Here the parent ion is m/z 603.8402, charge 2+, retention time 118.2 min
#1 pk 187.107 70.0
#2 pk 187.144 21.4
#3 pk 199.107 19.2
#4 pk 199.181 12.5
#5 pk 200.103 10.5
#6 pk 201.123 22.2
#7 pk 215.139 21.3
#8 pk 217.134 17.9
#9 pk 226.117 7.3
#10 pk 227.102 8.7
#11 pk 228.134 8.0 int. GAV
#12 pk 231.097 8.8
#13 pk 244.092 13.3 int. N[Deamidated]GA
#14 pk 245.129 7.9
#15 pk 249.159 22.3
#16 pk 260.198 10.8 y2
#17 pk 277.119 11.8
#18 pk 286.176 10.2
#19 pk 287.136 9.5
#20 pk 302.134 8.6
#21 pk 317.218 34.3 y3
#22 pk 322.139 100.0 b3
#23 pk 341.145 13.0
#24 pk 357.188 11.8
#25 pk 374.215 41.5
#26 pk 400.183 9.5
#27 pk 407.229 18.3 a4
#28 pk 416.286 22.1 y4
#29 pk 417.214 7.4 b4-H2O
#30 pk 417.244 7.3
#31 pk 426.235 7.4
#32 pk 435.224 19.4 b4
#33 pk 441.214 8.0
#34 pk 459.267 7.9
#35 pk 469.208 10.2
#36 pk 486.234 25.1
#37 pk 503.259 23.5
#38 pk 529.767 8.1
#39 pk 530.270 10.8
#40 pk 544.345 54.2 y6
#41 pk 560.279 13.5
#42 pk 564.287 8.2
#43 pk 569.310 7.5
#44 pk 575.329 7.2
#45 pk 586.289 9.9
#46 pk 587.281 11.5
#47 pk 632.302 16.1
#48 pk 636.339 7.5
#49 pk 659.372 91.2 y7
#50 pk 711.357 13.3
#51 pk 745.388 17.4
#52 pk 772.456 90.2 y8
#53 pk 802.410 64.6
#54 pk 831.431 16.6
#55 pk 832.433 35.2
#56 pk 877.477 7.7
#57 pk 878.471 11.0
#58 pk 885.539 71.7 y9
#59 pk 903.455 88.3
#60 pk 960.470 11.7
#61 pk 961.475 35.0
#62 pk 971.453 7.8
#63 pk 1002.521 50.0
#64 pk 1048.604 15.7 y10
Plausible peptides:
* TGYLIN[Deamidated]GAVGLK, secure
PTMs: deamidation on N6
Calculated monoisotopic mass: 1205.6656 Da
Precursor error: +0.2 ppm
Taxon: Chlorobaculum tepidum
Neutral mass: 1205.666 Da
Residues the ladder does not order: T1-G2, G7-A8, L11-K12

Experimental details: The sample analysed here came from Chlorobaculum tepidum TLS. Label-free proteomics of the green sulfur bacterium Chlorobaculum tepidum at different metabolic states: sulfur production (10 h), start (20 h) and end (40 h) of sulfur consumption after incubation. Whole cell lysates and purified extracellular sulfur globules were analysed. Experimental condition: material: whole cell lysate; time: 40 hours post incubation. The protein sample was treated with trypsin for digestion. Fragmented by HCD.